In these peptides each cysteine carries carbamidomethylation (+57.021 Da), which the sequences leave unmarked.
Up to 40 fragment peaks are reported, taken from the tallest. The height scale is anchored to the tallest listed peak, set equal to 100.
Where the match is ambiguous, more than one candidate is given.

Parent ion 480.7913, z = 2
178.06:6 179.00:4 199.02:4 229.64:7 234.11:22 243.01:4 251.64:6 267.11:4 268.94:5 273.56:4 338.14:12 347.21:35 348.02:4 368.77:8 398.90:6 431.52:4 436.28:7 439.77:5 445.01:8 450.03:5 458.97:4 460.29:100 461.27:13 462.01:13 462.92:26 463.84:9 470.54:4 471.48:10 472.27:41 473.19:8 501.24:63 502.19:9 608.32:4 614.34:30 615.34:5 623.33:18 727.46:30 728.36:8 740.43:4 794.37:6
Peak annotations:
234.11 → y2 +SK
347.21 → y3 +I
460.29 → y4 +L
623.33 → y5 +Y
368.77 → y6(2+) +L
338.14 → b3 +[-17.0265]-QIL
501.24 → b4 +Y
614.34 → b5 +L
727.46 → b6 +I
461.27 → y4 iso1
502.19 → b4 iso1
615.34 → b5 iso1
728.36 → b6 iso1
Putative peptide: [-17.0265]-QILYLISK - secure, 99%
PTMs: cyclisation to pyroglutamate on the N-terminus | Chemical formula: C47H77N9O12 | Precursor mass error: -1.2 ppm | Intensity explained: 63% | Backbone bonds with an ion: 5 of 7 | Residues the ladder does not order: Q1-I2, S7-K8

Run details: Digested with trypsin. Fragmentation type: CID. Expect fragment mass errors of up to 0.5 m/z.